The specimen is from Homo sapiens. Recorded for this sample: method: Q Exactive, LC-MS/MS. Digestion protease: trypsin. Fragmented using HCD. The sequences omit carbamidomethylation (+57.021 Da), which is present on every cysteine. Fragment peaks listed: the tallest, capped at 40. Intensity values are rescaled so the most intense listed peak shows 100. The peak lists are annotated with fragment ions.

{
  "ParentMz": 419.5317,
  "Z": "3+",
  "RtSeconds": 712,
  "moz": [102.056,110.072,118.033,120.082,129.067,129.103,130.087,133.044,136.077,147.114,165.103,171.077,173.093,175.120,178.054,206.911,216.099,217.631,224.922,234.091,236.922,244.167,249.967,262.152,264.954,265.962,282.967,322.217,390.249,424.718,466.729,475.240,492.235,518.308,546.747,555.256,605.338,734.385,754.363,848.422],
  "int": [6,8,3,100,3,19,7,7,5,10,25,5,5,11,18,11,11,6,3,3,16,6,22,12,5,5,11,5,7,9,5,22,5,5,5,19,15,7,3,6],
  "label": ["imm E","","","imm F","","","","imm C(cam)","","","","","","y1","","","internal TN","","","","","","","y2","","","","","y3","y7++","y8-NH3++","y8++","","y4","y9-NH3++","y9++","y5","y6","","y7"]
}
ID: FCTNESQKSR
Probability: 0.99
Mods: only the fixed ones
Chemical formula: C50H81N17O19S
Monoisotopic mass: 1255.5615 Da
Mass error: +9.3 ppm
Protein match: Phospholysine phosphohistidine inorganic pyrophosphate phosphatase (LHPP, Q9H008)
Species: Homo sapiens